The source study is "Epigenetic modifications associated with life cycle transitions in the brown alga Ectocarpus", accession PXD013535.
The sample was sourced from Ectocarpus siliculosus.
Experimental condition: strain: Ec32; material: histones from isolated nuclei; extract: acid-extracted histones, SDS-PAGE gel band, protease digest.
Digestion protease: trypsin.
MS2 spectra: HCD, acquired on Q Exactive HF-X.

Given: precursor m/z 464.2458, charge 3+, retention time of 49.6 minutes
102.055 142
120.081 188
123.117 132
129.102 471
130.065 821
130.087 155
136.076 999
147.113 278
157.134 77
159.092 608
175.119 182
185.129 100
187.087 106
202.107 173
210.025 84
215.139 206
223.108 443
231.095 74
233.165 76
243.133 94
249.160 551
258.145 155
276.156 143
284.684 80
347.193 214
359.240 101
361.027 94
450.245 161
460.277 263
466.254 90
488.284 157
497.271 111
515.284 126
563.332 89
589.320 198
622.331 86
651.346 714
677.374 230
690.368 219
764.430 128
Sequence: KLDGTWTELAEK
Estimated confidence: 0.99
Not ruled out: none
Modifications: none | Cleavages seen: 7 of 11 | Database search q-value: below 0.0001 | Protein match: Protein disulfide-isomerase (Esi_0000_0146, D8LB12) | Species: Ectocarpus siliculosus | Stretches of unproven order: K1-T5
Peak labels: 159.092 = imm(W) | 129.102 = y1-18 | 147.113 = y1 | 460.277 = y4 | 690.368 = y6 | 347.193 = y3 | 589.320 = y5 | 130.087 = y1-17 | 258.145 = b5^2 | 276.156 = y2 | 102.055 = imm(E) | 515.284 = b5 | 497.271 = b5-18
Probably co-isolated: YLYEIAR/2 at m/z 464.25, with 175.119 = y1 | 359.240 = y3 | 488.284 = y4 | 651.346 = y5 | 764.430 = y6